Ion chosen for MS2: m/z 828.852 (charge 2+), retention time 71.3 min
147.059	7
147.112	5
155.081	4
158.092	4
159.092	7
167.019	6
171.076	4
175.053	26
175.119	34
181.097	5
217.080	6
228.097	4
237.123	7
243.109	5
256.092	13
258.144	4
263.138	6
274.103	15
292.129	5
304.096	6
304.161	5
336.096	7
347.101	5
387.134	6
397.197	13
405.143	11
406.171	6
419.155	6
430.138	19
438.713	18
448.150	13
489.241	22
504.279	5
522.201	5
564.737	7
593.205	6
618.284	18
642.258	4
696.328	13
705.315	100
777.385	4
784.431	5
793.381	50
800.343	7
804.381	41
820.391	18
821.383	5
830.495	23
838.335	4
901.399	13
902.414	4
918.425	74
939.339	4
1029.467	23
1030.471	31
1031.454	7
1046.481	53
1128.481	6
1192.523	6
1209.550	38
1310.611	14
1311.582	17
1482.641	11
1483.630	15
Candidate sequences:
#1 (carb)-MGDTYQNVSENAER: fairly confident, 90%
Mods: carbamylation on the N-terminus
Elemental formula: C65H101N21O28S
Monoisotopic mass: 1655.6846 Da
Bond coverage: 11 of 13
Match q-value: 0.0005
Protein's organism: Rattus norvegicus
Neutral mass: 1655.689 Da
Annotated peaks: y1 (175.12); y2 (304.16); y4 (489.24); y5 (618.28); y6 (705.32); y7 (804.38); y8 (918.43); y9 (1046.48); y10 (1209.55); y13 (1482.64); b1 (175.05); b3 (347.10); b4 (448.15); y1-NH3 (158.09); y8-NH3 (901.40); y9-NH3 (1029.47); y10-NH3 (1192.52); b4-H2O (430.14); b5-H2O (593.21); a1 (147.06); int DT (217.08); int QN (243.11); int GDT-H2O (256.09); int GDT (274.10); int YQ (292.13); int YQN (406.17)

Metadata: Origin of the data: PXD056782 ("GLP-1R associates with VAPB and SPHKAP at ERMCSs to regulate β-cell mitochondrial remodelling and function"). Source species: Rattus norvegicus. Recorded for this sample: material: beta cell line (insulinoma cells); extract: anti-FLAG co-immunoprecipitate, on-bead tryptic digest. For digestion, trypsin was used. MS/MS on Q Exactive, fragmentation by HCD.